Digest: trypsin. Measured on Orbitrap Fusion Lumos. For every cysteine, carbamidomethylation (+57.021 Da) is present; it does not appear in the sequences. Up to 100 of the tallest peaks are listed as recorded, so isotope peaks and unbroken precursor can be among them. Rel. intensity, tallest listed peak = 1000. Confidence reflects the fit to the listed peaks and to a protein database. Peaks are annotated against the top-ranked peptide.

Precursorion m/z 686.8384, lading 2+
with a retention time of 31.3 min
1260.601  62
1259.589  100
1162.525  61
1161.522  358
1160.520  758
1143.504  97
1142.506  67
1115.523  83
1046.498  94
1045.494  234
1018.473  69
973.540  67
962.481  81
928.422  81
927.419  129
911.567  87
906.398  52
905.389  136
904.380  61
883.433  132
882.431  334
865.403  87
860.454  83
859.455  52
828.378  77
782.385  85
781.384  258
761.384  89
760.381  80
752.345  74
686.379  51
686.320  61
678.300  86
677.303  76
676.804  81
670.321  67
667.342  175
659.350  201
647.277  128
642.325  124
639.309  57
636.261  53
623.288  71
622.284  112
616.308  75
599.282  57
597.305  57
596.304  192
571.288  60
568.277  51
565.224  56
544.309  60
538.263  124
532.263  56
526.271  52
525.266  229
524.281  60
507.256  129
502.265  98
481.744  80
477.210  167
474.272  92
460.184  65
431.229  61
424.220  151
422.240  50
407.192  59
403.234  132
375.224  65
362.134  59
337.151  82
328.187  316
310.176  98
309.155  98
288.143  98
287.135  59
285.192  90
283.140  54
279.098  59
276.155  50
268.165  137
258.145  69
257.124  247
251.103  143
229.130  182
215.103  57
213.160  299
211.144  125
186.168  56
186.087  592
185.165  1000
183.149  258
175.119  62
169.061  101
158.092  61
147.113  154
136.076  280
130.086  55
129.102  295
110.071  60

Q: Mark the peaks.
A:
147.113 → y1 +K
310.176 → y2 +Y
424.220 → y3 +N
525.266 → y4 +T
596.304 → y5 +A
667.342 → y6 +A
781.384 → y7 +N
882.431 → y8 +T
1045.494 → y9 +Y
1160.520 → y10 +D
1259.589 → y11 +V
213.160 → b2 +LV
328.187 → b3 +D
129.102 → y1-18
130.086 → y1-17
407.192 → y3-17
507.256 → y4-18
865.403 → y8-17
1142.506 → y10-18
1143.504 → y10-17
185.165 → a2
158.092 → int. NA-28
186.087 → int. NA
215.103 → int. VD
251.103 → int. DY-28
257.124 → int. NAA
279.098 → int. DY
287.135 → int. TNA
136.076 → immonium Y
186.168 → a2 13C
526.271 → y4 13C
597.305 → y5 13C
782.385 → y7 13C
883.433 → y8 13C
1046.498 → y9 13C
1161.522 → y10 13C
1162.525 → y10 13C2
1260.601 → y11 13C

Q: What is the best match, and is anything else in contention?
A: LVDYTNAATNYK [99%]